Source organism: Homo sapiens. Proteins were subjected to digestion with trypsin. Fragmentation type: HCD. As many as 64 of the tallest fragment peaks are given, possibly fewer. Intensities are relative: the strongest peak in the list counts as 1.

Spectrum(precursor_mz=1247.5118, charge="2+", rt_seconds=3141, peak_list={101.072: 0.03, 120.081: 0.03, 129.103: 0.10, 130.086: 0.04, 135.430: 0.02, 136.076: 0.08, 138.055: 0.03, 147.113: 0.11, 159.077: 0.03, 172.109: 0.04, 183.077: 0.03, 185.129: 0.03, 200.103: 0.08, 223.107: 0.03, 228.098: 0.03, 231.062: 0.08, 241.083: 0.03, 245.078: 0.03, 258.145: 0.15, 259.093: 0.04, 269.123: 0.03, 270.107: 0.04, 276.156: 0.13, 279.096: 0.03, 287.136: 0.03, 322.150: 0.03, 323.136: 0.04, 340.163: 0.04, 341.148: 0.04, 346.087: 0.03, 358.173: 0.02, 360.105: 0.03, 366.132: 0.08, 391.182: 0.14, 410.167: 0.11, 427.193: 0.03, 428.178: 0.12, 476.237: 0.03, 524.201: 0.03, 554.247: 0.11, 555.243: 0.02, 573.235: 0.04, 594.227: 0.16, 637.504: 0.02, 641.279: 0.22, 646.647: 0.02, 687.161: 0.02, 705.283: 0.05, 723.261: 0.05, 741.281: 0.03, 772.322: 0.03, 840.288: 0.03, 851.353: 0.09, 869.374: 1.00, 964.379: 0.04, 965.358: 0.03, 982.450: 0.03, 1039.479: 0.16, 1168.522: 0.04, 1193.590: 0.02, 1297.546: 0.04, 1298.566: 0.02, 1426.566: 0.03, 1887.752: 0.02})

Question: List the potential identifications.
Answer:
1. QASASYDSEEEEEGLPMSYDEK (99%)

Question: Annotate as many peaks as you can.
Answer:
101.07	a1
129.10	y1-H2O
130.09	y1-NH3
136.08	immonium Y
147.11	y1
159.08	internal AS
172.11	a2
183.08	b2-NH3
200.10	b2
241.08	internal EE-H2O
245.08	internal DE
258.15	y2-H2O
259.09	internal EE
269.12	b3-H2O
270.11	b3-NH3
276.16	y2
279.10	internal YD
287.14	b3
340.16	b4-H2O
341.15	b4-NH3
358.17	b4
366.13	internal SYD
391.18	y3
427.19	b5-H2O
428.18	b5-NH3
554.25	y4
594.23	internal PMSYD
641.28	y5
705.28	b7-H2O
772.32	y6
869.37	y7
982.45	y8
1039.48	y9
1168.52	y10

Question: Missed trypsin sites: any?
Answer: No.